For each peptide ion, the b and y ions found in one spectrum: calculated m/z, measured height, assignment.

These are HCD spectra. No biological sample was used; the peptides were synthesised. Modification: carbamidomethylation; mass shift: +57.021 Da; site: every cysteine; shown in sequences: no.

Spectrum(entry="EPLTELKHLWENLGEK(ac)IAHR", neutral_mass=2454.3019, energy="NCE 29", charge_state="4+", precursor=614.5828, x=[383.215, 496.299, 895.460, 706.048, 697.862, 666.405, 852.469, 604.823, 743.743, 333.706, 629.351, 312.178, 175.119, 540.301, 426.738, 672.366, 822.934, 795.447, 754.404, 248.653, 548.958, 192.111, 398.227, 591.657, 483.280, 965.553, 156.593, 1008.045, 1079.596, 1208.638, 227.103, 465.577, 503.272], relInt=[1.00, 0.77, 0.71, 0.65, 0.56, 0.37, 0.37, 0.31, 0.30, 0.26, 0.26, 0.24, 0.23, 0.21, 0.19, 0.19, 0.17, 0.16, 0.15, 0.14, 0.13, 0.10, 0.09, 0.06, 0.05, 0.05, 0.03, 0.03, 0.03, 0.03, 0.02, 0.02, 0.02], label=["y_3+", "y_4+", "b_15++", "y_17+++", "y_11++", "y_5+", "y_7+", "y_10++", "y_18+++", "y_5++", "y_15+++", "y_2+", "y_1+", "y_9++", "y_7++", "y_16+++", "y_13++", "y_6+", "y_12++", "y_4++", "y_13+++", "y_3++", "y_6++", "y_14+++", "y_8++", "y_8+", "y_2++", "y_16++", "y_9+", "y_10+", "b_2+", "y_11+++", "y_12+++"])

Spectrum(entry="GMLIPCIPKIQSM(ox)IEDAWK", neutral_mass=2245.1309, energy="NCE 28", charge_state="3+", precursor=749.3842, x=[916.458, 302.153, 189.069, 415.237, 731.374, 973.000, 1461.741, 787.916, 404.229, 147.113, 333.192, 743.385, 867.931, 1029.542, 1123.509, 519.256, 995.450], relInt=[1.00, 0.50, 0.10, 0.08, 0.08, 0.06, 0.05, 0.04, 0.03, 0.02, 0.02, 0.02, 0.02, 0.02, 0.02, 0.01, 0.01], label=["y_15++", "b_3+", "b_2+", "b_4+", "y_12++", "y_16++", "y_12+", "y_13++", "y_3+", "y_1+", "y_2+", "b_13++", "y_14++", "y_17++", "y_9+", "y_4+", "y_8+"])

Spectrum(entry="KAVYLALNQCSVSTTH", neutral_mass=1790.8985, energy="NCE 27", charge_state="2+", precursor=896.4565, x=[156.077, 1033.437, 575.355, 1217.558, 1146.521, 445.204, 646.392, 759.476, 299.208, 462.271, 257.124, 1330.642, 791.335, 358.172, 919.394, 873.519, 631.305, 1001.578, 1493.705, 200.139, 544.273, 1347.709, 1161.609, 1248.641, 1434.741, 796.891], relInt=[1.00, 0.84, 0.78, 0.76, 0.69, 0.64, 0.58, 0.55, 0.44, 0.40, 0.38, 0.28, 0.26, 0.21, 0.21, 0.19, 0.17, 0.17, 0.17, 0.13, 0.13, 0.13, 0.10, 0.05, 0.05, 0.04], label=["y_1+", "y_9+", "b_5+", "y_11+", "y_10+", "y_4+", "b_6+", "b_7+", "b_3+", "b_4+", "y_2+", "y_12+", "y_7+", "y_3+", "y_8+", "b_8+", "y_6+", "b_9+", "y_13+", "b_2+", "y_5+", "b_12+", "b_10+", "b_11+", "b_13+", "y_14++"])

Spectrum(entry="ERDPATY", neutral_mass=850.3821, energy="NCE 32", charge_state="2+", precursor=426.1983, x=[182.081, 569.268, 401.178, 670.315, 283.129, 498.231, 286.151, 249.619, 335.661], relInt=[1.00, 0.88, 0.65, 0.38, 0.35, 0.22, 0.10, 0.04, 0.04], label=["y_1+", "b_5+", "b_3+", "b_6+", "y_2+", "b_4+", "b_2+", "b_4++", "b_6++"])

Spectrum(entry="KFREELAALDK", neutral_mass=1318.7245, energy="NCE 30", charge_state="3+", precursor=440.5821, x=[596.322, 147.113, 262.140, 473.261, 517.298, 446.261, 587.317, 375.224, 437.743, 945.515, 522.788, 345.682, 529.803, 402.224, 630.382, 380.216, 690.357, 874.478, 803.441], relInt=[1.00, 0.32, 0.29, 0.23, 0.23, 0.22, 0.16, 0.12, 0.12, 0.11, 0.09, 0.07, 0.07, 0.06, 0.06, 0.05, 0.04, 0.04, 0.03], label=["y_10++", "y_1+", "y_2+", "b_8++", "y_5+", "y_4+", "b_10++", "y_3+", "b_7++", "b_8+", "y_9++", "b_5++", "b_9++", "b_6++", "y_6+", "y_7++", "b_5+", "b_7+", "b_6+"])

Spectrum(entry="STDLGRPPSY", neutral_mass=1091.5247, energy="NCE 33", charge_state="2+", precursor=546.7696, x=[676.341, 904.452, 789.425, 304.114, 463.219, 189.087, 630.321, 619.320, 182.081, 366.166, 911.458, 417.198, 269.113, 395.216, 727.373], relInt=[1.00, 0.79, 0.46, 0.32, 0.29, 0.23, 0.10, 0.07, 0.06, 0.05, 0.03, 0.02, 0.01, 0.01, 0.01], label=["y_6+", "y_8+", "y_7+", "b_3+", "y_4+", "b_2+", "b_6+", "y_5+", "y_1+", "y_3+", "b_9+", "b_4+", "y_2+", "y_7++", "b_7+"])

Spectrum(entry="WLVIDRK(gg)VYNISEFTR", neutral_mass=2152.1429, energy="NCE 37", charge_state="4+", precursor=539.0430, x=[639.310, 552.278, 423.235, 300.171, 175.119, 752.394, 276.167, 866.437, 877.963, 821.421, 399.239, 1029.500, 783.451, 927.497, 627.350, 644.364, 1124.657], relInt=[1.00, 0.45, 0.38, 0.18, 0.17, 0.10, 0.09, 0.06, 0.06, 0.05, 0.04, 0.04, 0.03, 0.03, 0.02, 0.02, 0.01], label=["y_5+", "y_4+", "y_3+", "b_2+", "y_1+", "y_6+", "y_2+", "y_7+", "y_13++", "y_12++", "b_3+", "y_8+", "b_6+", "y_14++", "b_5+", "b_9++", "b_8+"])

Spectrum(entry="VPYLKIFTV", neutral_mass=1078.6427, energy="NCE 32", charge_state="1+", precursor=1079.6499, x=[714.455, 601.371, 360.192, 473.276, 861.523, 607.381, 197.128, 962.571, 720.465, 980.582], relInt=[1.00, 0.72, 0.48, 0.46, 0.42, 0.20, 0.19, 0.18, 0.10, 0.07], label=["b_6+", "b_5+", "b_3+", "b_4+", "b_7+", "y_5+", "b_2+", "b_8+", "y_6+", "y_8+"])

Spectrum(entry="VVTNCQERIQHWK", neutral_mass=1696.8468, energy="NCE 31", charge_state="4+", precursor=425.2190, x=[642.817, 699.838, 750.362, 333.192, 147.113, 498.772, 562.802, 199.144, 470.251, 434.251, 683.338, 711.394, 300.192, 428.880, 500.577, 598.310, 867.495], relInt=[1.00, 0.89, 0.54, 0.51, 0.42, 0.39, 0.35, 0.28, 0.25, 0.14, 0.14, 0.07, 0.04, 0.04, 0.04, 0.04, 0.02], label=["y_9++", "y_10++", "y_11++", "y_2+", "y_1+", "y_7++", "y_8++", "b_2+", "y_3+", "y_6++", "b_11++", "y_5+", "b_3+", "y_9+++", "y_11+++", "y_4+", "y_6+"])

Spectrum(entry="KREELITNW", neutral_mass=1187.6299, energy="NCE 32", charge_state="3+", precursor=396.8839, x=[656.373, 543.289, 205.097, 328.690, 769.457, 385.232, 272.148, 414.246, 870.504, 285.203, 435.756, 492.777], relInt=[1.00, 0.57, 0.30, 0.30, 0.24, 0.10, 0.06, 0.06, 0.06, 0.04, 0.03, 0.03], label=["b_5+", "b_4+", "y_1+", "b_5++", "b_6+", "b_6++", "b_4++", "b_3+", "b_7+", "b_2+", "b_7++", "b_8++"])

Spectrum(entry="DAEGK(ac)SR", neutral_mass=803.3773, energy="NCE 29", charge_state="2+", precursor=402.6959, x=[489.278, 618.321, 187.071, 262.151, 175.119, 432.257, 689.358, 316.114], relInt=[1.00, 0.78, 0.32, 0.24, 0.16, 0.06, 0.05, 0.01], label=["y_4+", "y_5+", "b_2+", "y_2+", "y_1+", "y_3+", "y_6+", "b_3+"])

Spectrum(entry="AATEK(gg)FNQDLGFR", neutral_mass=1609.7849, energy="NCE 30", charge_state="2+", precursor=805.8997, x=[996.490, 849.421, 492.293, 379.209, 735.378, 1238.628, 619.817, 607.320, 734.863, 615.310, 175.119, 1367.670, 244.129, 762.378, 143.081, 322.187, 684.339, 373.172, 770.381, 1468.718, 876.421, 1004.480, 1119.506], relInt=[1.00, 0.65, 0.36, 0.34, 0.28, 0.28, 0.26, 0.23, 0.18, 0.13, 0.12, 0.09, 0.08, 0.08, 0.07, 0.07, 0.06, 0.05, 0.04, 0.04, 0.03, 0.02, 0.02], label=["y_8+", "y_7+", "y_4+", "y_3+", "y_6+", "y_9+", "y_9++", "y_5+", "y_11++", "b_5+", "y_1+", "y_10+", "b_3+", "b_6+", "b_2+", "y_2+", "y_10++", "b_4+", "y_12++", "y_11+", "b_7+", "b_8+", "b_9+"])